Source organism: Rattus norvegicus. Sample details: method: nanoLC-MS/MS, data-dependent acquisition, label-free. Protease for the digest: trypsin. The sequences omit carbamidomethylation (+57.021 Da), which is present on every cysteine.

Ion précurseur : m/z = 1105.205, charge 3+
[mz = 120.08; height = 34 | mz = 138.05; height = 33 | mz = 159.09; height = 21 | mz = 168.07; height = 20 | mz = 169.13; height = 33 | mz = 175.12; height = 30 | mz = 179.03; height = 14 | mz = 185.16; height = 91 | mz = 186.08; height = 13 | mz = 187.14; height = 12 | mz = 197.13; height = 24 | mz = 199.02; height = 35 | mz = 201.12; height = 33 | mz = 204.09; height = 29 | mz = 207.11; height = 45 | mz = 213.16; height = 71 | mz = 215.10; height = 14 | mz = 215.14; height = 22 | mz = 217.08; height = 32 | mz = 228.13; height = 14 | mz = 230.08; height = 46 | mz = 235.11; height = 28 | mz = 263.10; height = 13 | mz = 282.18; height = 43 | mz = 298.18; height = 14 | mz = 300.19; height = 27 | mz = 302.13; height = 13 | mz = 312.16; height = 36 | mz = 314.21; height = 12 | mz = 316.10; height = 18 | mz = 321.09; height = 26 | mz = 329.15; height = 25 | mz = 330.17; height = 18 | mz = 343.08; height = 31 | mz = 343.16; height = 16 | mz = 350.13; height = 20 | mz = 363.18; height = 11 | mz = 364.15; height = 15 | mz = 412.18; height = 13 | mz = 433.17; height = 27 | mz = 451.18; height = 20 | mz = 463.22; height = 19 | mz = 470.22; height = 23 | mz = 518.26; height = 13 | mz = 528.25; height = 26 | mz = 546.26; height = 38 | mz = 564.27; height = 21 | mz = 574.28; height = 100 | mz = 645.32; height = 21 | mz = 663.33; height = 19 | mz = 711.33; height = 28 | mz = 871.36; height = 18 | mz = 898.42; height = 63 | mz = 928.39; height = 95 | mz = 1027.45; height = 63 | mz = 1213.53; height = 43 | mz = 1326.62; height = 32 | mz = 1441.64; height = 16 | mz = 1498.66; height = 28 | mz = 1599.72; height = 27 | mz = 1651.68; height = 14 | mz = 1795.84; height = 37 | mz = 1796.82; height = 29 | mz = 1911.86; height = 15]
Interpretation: VLSFDTLVDNISVDPVTGDLWVGCHPNGMR, probability 99%
Modified residues: only the fixed ones
Molecular formula: C145H225N39O46S2
Intensity explained: 78%
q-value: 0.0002
From protein: Serum paraoxonase/arylesterase 1 (Pon1, P55159)
Protein's organism: Rattus norvegicus
Measured neutral mass: 3312.593 Da
Residues whose order the peaks leave open: V1-L2, F4-T6, L7-D14, P15-V16, P26-N27, G28-M29
Ion assignments:
[mz = 120.08; height = 34; annotation = Imm-F | mz = 138.05; height = 33; annotation = unknown | mz = 159.09; height = 21; annotation = Imm-W | mz = 168.07; height = 20; annotation = unknown | mz = 169.13; height = 33; annotation = int. PV-CO | mz = 175.12; height = 30; annotation = y1 | mz = 179.03; height = 14; annotation = unknown | mz = 185.16; height = 91; annotation = a2 | mz = 186.08; height = 13; annotation = unknown | mz = 187.14; height = 12; annotation = int. TL-CO | mz = 197.13; height = 24; annotation = int. PV | mz = 199.02; height = 35; annotation = unknown | mz = 201.12; height = 33; annotation = int. LS | mz = 204.09; height = 29; annotation = unknown | mz = 207.11; height = 45; annotation = int. SF-CO | mz = 213.16; height = 71; annotation = b2 | mz = 215.10; height = 14; annotation = int. VD | mz = 215.14; height = 22; annotation = int. TL | mz = 217.08; height = 32; annotation = int. DT | mz = 228.13; height = 14; annotation = int. NI | mz = 230.08; height = 46; annotation = int. DN | mz = 235.11; height = 28; annotation = int. SF | mz = 263.10; height = 13; annotation = int. FD | mz = 282.18; height = 43; annotation = b3-H2O | mz = 298.18; height = 14; annotation = int. PVT | mz = 300.19; height = 27; annotation = b3 | mz = 302.13; height = 13; annotation = int. SVD | mz = 312.16; height = 36; annotation = int. VDP | mz = 314.21; height = 12; annotation = int. TLV | mz = 316.10; height = 18; annotation = unknown | mz = 321.09; height = 26; annotation = unknown | mz = 329.15; height = 25; annotation = int. VDN | mz = 330.17; height = 18; annotation = int. DTL | mz = 343.08; height = 31; annotation = unknown | mz = 343.16; height = 16; annotation = int. DNI | mz = 350.13; height = 20; annotation = int. SFD | mz = 363.18; height = 11; annotation = y3 | mz = 364.15; height = 15; annotation = int. FDT | mz = 412.18; height = 13; annotation = unknown | mz = 433.17; height = 27; annotation = unknown | mz = 451.18; height = 20; annotation = int. SFDT | mz = 463.22; height = 19; annotation = int. LSFD | mz = 470.22; height = 23; annotation = int. PVTGD | mz = 518.26; height = 13; annotation = unknown | mz = 528.25; height = 26; annotation = unknown | mz = 546.26; height = 38; annotation = unknown | mz = 564.27; height = 21; annotation = unknown | mz = 574.28; height = 100; annotation = y5 | mz = 645.32; height = 21; annotation = b6-H2O | mz = 663.33; height = 19; annotation = b6 | mz = 711.33; height = 28; annotation = y6 | mz = 871.36; height = 18; annotation = y7 | mz = 898.42; height = 63; annotation = y16^2 | mz = 928.39; height = 95; annotation = y8 | mz = 1027.45; height = 63; annotation = y9 | mz = 1213.53; height = 43; annotation = y10 | mz = 1326.62; height = 32; annotation = y11 | mz = 1441.64; height = 16; annotation = y12 | mz = 1498.66; height = 28; annotation = y13 | mz = 1599.72; height = 27; annotation = y14 | mz = 1651.68; height = 14; annotation = unknown | mz = 1795.84; height = 37; annotation = y16 | mz = 1796.82; height = 29; annotation = unknown | mz = 1911.86; height = 15; annotation = unknown]